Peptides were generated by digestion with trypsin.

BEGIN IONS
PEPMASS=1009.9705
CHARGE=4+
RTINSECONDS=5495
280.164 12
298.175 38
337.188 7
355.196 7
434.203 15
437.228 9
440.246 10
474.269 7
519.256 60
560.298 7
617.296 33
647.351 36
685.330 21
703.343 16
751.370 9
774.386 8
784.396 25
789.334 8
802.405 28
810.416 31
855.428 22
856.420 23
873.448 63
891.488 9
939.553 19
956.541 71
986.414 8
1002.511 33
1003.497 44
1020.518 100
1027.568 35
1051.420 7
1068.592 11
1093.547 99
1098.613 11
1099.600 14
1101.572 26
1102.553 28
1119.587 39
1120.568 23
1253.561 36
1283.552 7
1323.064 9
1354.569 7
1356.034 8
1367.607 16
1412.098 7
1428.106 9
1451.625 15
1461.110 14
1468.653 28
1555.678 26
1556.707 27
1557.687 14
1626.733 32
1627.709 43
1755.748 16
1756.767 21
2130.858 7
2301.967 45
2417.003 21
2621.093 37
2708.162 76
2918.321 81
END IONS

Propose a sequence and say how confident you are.
VGYNPATVAFVPISGFN[+0.9840]GDNM[+15.9949]LEASTNC[+57.0215]PWYKGWEK
Reliability: 85%
Other possibilities: VGYNPATVAFVPISGFNGDN[+0.9840]M[+15.9949]LEASTNC[+57.0215]PWYKGWEK (confidence 5%)
The peaks do not settle the modification site.

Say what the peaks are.
1020.52 (b10), 1093.55 (y8), 2918.32 (y25), 2708.16 (y23), 873.45 (b9), 519.26 (y4), 2301.97 (y19), 1003.50 (b10-NH3), 1119.59 (b11), 298.18 (internal PIS), 2621.09 (y22), 1253.56 (y9), 647.35 (y5), 1002.51 (b10-H2O), 617.30 (internal PISGFN[+0.9840]), 1626.73 (y13), 810.42 (y6), 1468.65 (y11), 1102.55 (b11-NH3), 802.41 (b8), 1555.68 (y12), 1101.57 (b11-H2O), 784.40 (b8-H2O), 856.42 (b9-NH3), 855.43 (b9-H2O), 685.33 (b7-H2O), 2417.00 (y20), 1367.61 (y10), 703.34 (b7), 1755.75 (y14), 1451.63 (y11-NH3), 434.20 (b4), 280.16 (internal PIS-H2O), 440.25 (internal PATVA), 1354.57 (y23^2), 355.20 (internal PISG)

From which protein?
Elongation factor 1-alpha (TEF, Q09069), residues 180 to 215.

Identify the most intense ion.
m/z 1020.518 is identified as b10, representing the first 10 residues (VGYNPATVAF), charge 1+.

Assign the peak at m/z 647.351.
At m/z 647.351 the ion is y5, which denotes the last 5 residues (KGWEK), charge 1+.

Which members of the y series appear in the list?
y4, y5, y6, y8, y9, y10, y11, y12, y13, y14, y19, y20, y22, y23 and y25.